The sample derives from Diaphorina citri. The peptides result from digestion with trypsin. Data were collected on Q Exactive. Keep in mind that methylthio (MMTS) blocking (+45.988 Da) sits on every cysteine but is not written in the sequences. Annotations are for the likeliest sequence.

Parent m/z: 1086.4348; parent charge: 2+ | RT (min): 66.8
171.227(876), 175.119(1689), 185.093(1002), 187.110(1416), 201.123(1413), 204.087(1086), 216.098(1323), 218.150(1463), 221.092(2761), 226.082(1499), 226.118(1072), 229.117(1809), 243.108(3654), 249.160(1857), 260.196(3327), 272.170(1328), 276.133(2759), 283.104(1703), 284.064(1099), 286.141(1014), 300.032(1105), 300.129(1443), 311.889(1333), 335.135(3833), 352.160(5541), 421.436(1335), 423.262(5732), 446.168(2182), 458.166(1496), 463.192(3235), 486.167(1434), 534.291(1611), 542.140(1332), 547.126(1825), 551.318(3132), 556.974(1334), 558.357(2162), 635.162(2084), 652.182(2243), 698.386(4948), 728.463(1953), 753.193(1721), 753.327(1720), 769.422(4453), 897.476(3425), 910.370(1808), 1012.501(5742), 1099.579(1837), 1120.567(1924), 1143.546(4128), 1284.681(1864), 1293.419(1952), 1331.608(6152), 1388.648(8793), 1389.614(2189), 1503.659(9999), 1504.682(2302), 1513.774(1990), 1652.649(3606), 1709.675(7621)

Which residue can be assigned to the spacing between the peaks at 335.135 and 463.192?
The spacing of 128.057 matches glutamine (Q), whose residue mass is 128.059.

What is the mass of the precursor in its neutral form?
2170.855 Da = 2 × (m/z − 1.00728).

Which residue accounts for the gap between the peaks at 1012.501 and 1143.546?
The match is methionine (M): gap 131.045, residue mass 131.040.

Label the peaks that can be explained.
221.092 b2, 243.108 int. NQ, 260.196 y2, 276.133 int. FQ, 300.129 int. GNQ, 335.135 b3, 423.262 y3, 446.168 b4-NH3, 463.192 b4, 534.291 y4-NH3, 551.318 y4, 652.182 b6-NH3, 698.386 y5, 769.422 y6, 897.476 y7, 910.370 y16-H2O(2+), 1012.501 y8, 1143.546 y9, 1331.608 y11, 1503.659 y13, 1652.649 y14, 1709.675 y15

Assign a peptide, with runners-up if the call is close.
* YGNQGCN[Deamidated]GGMMDQAFQYIK (confidence 0.90)

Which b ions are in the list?
b2, b3 and b4.

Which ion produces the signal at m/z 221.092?
The signal at m/z 221.092 corresponds to b2, namely the first 2 residues (YG), charge 1+.

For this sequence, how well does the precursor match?
Theory gives m/z 1086.4363; the error is then -1.4 ppm.

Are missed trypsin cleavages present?
Missed cleavages: none.